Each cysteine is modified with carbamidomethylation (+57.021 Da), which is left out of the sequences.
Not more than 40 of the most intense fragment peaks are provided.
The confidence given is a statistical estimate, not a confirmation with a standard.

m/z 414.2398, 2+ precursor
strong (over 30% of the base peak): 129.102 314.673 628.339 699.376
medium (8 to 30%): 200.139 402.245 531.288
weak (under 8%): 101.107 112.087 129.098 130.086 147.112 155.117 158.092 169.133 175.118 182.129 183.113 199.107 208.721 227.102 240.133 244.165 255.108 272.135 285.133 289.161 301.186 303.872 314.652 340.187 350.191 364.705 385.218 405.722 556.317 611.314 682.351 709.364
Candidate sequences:
* KAPEINR [very high, 99%]
Modified residues: none
Formula: C35H62N12O11
Precursor mass error: -1.3 ppm
Bond coverage: 6 of 6
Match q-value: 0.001
Protein: Leucine carboxyl methyltransferase 1 (LCMT1, Q9UIC8)
Species: Homo sapiens
Observed mass: 826.465 Da
Annotated peaks: 101.107 a1, 112.087 imm(R-NH3), 158.092 y1-NH3, 175.118 y1, 182.129 b2-H2O, 183.113 b2-NH3, 199.107 int(PE-CO), 200.139 b2, 227.102 int(PE), 272.135 y2-NH3, 289.161 y2, 314.673 y5++, 340.187 int(PEI), 350.191 y6++, 385.218 y3-NH3, 402.245 y3, 405.722 precursor-NH3++, 531.288 y4, 611.314 y5-NH3, 628.339 y5, 682.351 y6-NH3, 699.376 y6

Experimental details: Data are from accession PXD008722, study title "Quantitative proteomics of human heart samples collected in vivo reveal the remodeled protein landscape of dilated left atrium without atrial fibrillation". This one is from Homo sapiens. Protease used: trypsin. Setup: Q Exactive, HCD.